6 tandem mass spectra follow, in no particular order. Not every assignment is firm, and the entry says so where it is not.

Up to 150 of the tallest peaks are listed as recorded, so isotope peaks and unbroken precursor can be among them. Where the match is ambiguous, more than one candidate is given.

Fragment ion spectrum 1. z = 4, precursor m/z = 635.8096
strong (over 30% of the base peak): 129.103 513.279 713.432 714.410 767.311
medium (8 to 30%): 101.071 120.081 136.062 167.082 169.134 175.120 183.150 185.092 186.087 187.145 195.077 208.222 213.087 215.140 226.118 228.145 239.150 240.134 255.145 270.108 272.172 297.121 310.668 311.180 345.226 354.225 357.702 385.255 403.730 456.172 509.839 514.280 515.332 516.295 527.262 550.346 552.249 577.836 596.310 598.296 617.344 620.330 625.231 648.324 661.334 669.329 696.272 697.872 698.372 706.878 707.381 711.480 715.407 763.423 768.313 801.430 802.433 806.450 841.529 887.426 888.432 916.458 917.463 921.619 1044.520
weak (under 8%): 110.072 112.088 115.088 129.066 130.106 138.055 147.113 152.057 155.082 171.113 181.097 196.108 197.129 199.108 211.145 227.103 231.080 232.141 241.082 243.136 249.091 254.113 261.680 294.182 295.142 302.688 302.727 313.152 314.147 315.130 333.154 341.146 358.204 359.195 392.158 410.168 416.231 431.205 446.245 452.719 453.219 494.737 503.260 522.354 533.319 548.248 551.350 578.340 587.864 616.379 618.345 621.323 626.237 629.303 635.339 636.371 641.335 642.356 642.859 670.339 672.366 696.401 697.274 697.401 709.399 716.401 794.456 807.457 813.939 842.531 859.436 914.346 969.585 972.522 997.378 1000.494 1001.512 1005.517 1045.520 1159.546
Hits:
- RAT[+79.9663]TDAAM[+15.9949]TLEEGQQKPTGILGR, 80%
- RATT[+79.9663]DAAM[+15.9949]TLEEGQQKPTGILGR, 20%
Peak identities, taking the likeliest candidate: 175.120 y1, 232.141 y2, 345.226 y3, 515.332 y5, 616.379 y6, 713.432 y7, 841.529 y8, 969.585 y9, 577.836 y11^2, 642.356 y12^2, 706.878 y13^2, 763.423 y14^2, 813.939 y15^2, 228.145 b2, 625.231 b5, 696.272 b6, 767.311 b7, 914.346 b8, 696.401 y7-NH3, 697.872 y13-H2O^2, 311.180 b3-H3PO4, 527.262 b5-H3PO4, 598.296 b6-H3PO4, 669.329 b7-H3PO4, 997.378 b9-H2O, 1159.546 b11-H3PO4, 297.121 internal-EGQ-H2O, 314.147 internal-GQQ, 315.130 internal-EGQ, 101.071 immonium Q, 112.088 immonium R-NH3, 578.340 y11^2 M+1, 626.237 b5 M+1, 642.859 y12^2 M+1, 697.274 b6 M+1, 697.401 y7-NH3 M+1, 698.372 y13-H2O^2 M+1, 707.381 y13^2 M+1, 768.313 b7 M+1, 842.531 y8 M+1

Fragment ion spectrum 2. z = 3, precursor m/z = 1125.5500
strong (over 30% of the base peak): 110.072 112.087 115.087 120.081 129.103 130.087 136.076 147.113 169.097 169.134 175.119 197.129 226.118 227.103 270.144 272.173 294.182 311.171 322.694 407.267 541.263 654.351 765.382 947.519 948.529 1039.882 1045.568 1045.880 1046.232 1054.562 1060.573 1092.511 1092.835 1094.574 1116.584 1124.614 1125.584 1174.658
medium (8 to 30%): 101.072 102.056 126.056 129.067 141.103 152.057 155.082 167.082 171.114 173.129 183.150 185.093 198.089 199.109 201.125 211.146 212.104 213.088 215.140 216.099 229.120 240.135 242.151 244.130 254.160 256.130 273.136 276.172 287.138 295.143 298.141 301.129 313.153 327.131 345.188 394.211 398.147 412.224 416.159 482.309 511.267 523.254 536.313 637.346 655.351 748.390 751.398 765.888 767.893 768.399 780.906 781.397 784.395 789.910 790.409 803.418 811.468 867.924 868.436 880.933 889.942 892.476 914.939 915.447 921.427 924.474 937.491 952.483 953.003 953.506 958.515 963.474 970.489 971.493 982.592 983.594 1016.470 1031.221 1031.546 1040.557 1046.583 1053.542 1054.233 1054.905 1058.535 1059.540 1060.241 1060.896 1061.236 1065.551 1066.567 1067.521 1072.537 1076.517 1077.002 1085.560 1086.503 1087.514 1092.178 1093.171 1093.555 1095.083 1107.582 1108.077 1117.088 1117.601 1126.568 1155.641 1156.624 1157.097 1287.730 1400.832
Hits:
- S[+79.9663]SLPQST[+79.9663]PGRTSRGTTAELLGAVPVNTELFK, 35%
- S[+79.9663]SLPQS[+79.9663]TPGRTSRGTTAELLGAVPVNTELFK, 15%
- S[+79.9663]SLPQSTPGRTS[+79.9663]RGTTAELLGAVPVNTELFK, 10%
- S[+79.9663]SLPQSTPGRTSRGTT[+79.9663]AELLGAVPVNTELFK, 10%
Peak identities, taking the likeliest candidate: 147.113 y1, 294.182 y2, 407.267 y3, 536.313 y4, 637.346 y5, 751.398 y6, 947.519 y8, 1174.658 y11, 1287.730 y12, 1400.832 y13, 129.103 y1-H2O, 130.087 y1-NH3, 276.172 y2-H2O, 1156.624 y11-H2O, 270.144 b3-H3PO4, 1092.511 b20-NH3^2, 242.151 internal-LGA, 295.143 internal-PQS-H2O, 311.171 internal-PVN, 313.153 internal-PQS, 345.188 internal-RTS, 541.263 internal-PVNTE, 654.351 internal-PVNTEL, 101.072 immonium Q, 102.056 immonium E, 112.087 immonium R-NH3, 120.081 immonium F, 655.351 internal-PVNTEL M+1, 948.529 y8 M+1

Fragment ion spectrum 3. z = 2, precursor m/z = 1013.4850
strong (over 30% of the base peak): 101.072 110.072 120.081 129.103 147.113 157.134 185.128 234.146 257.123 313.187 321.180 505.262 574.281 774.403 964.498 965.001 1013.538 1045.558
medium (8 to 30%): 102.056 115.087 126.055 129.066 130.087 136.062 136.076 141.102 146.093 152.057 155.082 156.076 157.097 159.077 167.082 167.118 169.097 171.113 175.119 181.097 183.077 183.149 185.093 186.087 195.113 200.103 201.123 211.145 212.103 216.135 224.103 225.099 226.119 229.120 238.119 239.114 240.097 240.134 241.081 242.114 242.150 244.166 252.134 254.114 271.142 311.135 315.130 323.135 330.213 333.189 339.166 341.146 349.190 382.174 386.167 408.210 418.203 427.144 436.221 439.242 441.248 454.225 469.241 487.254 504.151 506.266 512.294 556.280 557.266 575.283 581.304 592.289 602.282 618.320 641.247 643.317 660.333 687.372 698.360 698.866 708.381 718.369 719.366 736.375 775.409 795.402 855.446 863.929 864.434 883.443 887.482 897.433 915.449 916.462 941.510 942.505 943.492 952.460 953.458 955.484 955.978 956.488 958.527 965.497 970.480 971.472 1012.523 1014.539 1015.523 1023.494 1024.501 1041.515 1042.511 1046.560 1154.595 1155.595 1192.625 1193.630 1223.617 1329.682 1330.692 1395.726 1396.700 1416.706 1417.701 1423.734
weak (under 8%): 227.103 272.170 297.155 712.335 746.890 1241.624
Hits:
- ALQQASHFSALSIS[+79.9663]PSSSK, 95%
Modifications: phosphorylation on S14; Cleavages seen: 14 of 18
Peak identities: 147.113 y1, 234.146 y2, 321.180 y3, 408.210 y4, 505.262 y5, 185.128 b2, 313.187 b3, 441.248 b4, 736.375 b7, 883.443 b8, 970.480 b9, 1041.515 b10, 1154.595 b11, 1241.624 b12, 129.103 y1-H2O, 130.087 y1-NH3, 216.135 y2-H2O, 487.254 y5-H2O, 574.281 y6-H3PO4, 687.372 y7-H3PO4, 774.403 y8-H3PO4, 887.482 y9-H3PO4, 958.527 y10-H3PO4, 1045.558 y11-H3PO4, 1192.625 y12-H3PO4, 1329.682 y13-H3PO4, 1416.706 y14-H3PO4, 167.118 b2-H2O, 581.304 b6-H2O, 718.369 b7-H2O, 952.460 b9-H2O, 1023.494 b10-H2O, 1223.617 b12-H2O, 1423.734 b14-H3PO4, 157.134 a2, 708.381 a7, 855.446 a8, 964.498 prec-H3PO4^2, 157.097 internal-PS-CO, 159.077 internal-AS, 167.082 internal-PS-H2O, 185.093 internal-PS, 200.103 internal-QA, 201.123 internal-LS, 225.099 internal-SH, 242.150 internal-LQ, 257.123 internal-QQ, 101.072 immonium Q, 110.072 immonium H, 120.081 immonium F, 506.266 y5 M+1, 575.283 y6-H3PO4 M+1, 719.366 b7-H2O M+1, 775.409 y8-H3PO4 M+1, 953.458 b9-H2O M+1, 965.001 prec-H3PO4^2 M+1, 965.497 prec-H3PO4^2 M+2, 1024.501 b10-H2O M+1, 1042.511 b10 M+1, 1046.560 y11-H3PO4 M+1, 1155.595 b11 M+1, 1193.630 y12-H3PO4 M+1, 1330.692 y13-H3PO4 M+1, 1417.701 y14-H3PO4 M+1

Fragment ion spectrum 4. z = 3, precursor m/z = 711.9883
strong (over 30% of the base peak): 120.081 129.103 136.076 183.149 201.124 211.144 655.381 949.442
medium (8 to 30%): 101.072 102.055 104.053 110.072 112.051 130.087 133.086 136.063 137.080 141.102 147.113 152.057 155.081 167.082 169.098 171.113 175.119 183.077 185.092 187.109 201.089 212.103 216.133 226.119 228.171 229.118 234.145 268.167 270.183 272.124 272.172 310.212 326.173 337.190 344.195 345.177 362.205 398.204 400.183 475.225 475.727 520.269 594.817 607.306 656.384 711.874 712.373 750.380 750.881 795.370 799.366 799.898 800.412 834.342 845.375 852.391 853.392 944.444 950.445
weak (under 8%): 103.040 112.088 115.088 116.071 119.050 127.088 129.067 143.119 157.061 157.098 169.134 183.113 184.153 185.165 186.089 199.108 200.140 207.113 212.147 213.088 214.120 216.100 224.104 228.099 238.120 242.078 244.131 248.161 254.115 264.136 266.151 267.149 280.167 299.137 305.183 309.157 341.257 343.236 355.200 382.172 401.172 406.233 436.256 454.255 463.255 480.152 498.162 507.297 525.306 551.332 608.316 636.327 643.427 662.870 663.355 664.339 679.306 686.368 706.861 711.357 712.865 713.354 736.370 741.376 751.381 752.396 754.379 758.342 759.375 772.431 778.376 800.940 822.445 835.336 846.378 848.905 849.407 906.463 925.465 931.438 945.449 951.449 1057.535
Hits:
- TGSAT[+79.9663]PLGSVAYPGGMSGGTGTK, 50%
- TGS[+79.9663]ATPLGSVAYPGGMSGGTGTK, 30%
- T[+79.9663]GSATPLGSVAYPGGMSGGTGTK, 5%
Peak identities, taking the likeliest candidate: 147.113 y1, 248.161 y2, 305.183 y3, 406.233 y4, 463.255 y5, 520.269 y6, 607.306 y7, 795.370 y9, 852.391 y10, 949.442 y11, 475.225 y11^2, 498.162 b5, 129.103 y1-H2O, 130.087 y1-NH3, 116.071 y2-NH3^2, 931.438 y11-H2O, 228.099 b3-H2O, 299.137 b4-H2O, 400.183 b5-H3PO4, 480.152 b5-H2O, 754.379 b9-H3PO4, 834.342 b9-H2O, 212.103 internal-PGG, 216.100 internal-GSA, 226.119 internal-GSV-H2O, 244.131 internal-GSV, 268.167 internal-PLG, 355.200 internal-PLGS, 525.306 internal-PLGSVA, 104.053 immonium M, 136.076 immonium Y, 137.080 immonium Y M+1, 475.727 y11^2 M+1, 853.392 y10 M+1, 950.445 y11 M+1, 951.449 y11 M+2

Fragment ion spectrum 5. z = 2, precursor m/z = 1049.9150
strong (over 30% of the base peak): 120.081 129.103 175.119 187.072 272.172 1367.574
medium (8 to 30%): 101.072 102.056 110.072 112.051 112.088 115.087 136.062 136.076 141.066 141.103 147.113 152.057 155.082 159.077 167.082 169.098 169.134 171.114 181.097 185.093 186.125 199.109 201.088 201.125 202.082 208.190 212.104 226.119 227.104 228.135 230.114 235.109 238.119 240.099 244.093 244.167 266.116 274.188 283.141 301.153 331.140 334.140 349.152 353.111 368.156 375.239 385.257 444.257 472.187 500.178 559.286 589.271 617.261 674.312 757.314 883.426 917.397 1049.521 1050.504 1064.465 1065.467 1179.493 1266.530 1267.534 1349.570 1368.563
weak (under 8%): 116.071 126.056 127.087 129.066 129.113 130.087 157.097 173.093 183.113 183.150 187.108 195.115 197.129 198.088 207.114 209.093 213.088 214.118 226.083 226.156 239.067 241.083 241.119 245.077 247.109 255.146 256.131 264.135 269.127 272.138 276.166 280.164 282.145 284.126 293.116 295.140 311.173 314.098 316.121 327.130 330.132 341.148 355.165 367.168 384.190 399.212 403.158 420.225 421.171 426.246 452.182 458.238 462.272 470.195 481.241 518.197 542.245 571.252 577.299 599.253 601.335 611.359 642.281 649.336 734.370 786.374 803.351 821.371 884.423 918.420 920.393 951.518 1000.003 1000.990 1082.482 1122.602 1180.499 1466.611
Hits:
- GEFSNVTSDFNEDDS[+79.9663]TRV, 90%
- GEFSNVTSDFNEDDST[+79.9663]RV, 5%
Modifications: phosphorylation on S15; Cleavages seen: 5 of 17
Peak identities, taking the likeliest candidate: 274.188 y2, 375.239 y3, 187.072 b2, 334.140 b3, 421.171 b4, 444.257 y4-H3PO4, 559.286 y5-H3PO4, 674.312 y6-H3PO4, 803.351 y7-H3PO4, 917.397 y8-H3PO4, 1064.465 y9-H3PO4, 1179.493 y10-H3PO4, 1266.530 y11-H3PO4, 1367.574 y12-H3PO4, 1466.611 y13-H3PO4, 403.158 b4-H2O, 518.197 b5-NH3, 617.261 b6-NH3, 159.077 a2, 283.141 internal-SNV-H2O, 301.153 internal-SNV, 331.140 internal-FSN-H2O, 349.152 internal-FSN, 102.056 immonium E, 112.088 immonium R-NH3, 120.081 immonium F, 129.113 immonium R, 1065.467 y9-H3PO4 M+1, 1180.499 y10-H3PO4 M+1, 1267.534 y11-H3PO4 M+1

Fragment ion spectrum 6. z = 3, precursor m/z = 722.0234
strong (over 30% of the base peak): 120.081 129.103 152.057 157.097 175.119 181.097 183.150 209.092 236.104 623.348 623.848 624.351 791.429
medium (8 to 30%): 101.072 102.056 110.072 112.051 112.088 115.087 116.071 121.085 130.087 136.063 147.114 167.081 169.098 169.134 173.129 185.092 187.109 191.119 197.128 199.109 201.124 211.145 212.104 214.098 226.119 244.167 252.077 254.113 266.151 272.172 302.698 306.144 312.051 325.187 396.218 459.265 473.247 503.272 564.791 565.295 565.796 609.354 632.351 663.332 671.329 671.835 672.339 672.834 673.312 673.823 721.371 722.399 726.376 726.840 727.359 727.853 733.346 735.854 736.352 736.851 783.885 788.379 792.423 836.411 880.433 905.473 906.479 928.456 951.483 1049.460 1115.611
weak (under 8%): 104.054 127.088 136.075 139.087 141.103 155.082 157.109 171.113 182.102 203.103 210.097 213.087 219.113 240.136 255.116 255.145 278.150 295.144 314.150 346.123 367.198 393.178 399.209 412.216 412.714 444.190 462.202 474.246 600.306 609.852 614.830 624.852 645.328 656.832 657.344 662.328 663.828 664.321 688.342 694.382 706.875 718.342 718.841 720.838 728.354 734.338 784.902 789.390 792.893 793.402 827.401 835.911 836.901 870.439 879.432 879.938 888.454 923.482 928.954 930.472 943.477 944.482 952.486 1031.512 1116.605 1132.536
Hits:
- FAQRPGS[+79.9663]PQPINPGSSSTKK, 90%
Modifications: phosphorylation on S7; Cleavages seen: 8 of 19
Peak identities: 147.114 y1, 694.382 y7, 791.429 y8, 396.218 y8^2, 905.473 y9, 1115.611 y11, 219.113 b2, 503.272 b4, 657.344 b6, 1049.460 b9, 735.854 b13^2, 129.103 y1-H2O, 130.087 y1-NH3, 888.454 y9-NH3, 726.376 b7-H3PO4, 412.216 b8-H3PO4^2, 951.483 b9-H3PO4, 726.840 b13-H2O^2, 191.119 a2, 101.072 immonium Q, 112.088 immonium R-NH3, 120.081 immonium F, 121.085 immonium F M+1, 412.714 b8-H3PO4^2 M+1, 736.352 b13^2 M+1, 736.851 b13^2 M+2, 906.479 y9 M+1, 952.486 b9-H3PO4 M+1, 1116.605 y11 M+1

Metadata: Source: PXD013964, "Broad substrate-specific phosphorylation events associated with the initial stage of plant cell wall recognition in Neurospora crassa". This one is from Neurospora crassa. Digestion: trypsin. The peptides were measured on Q Exactive.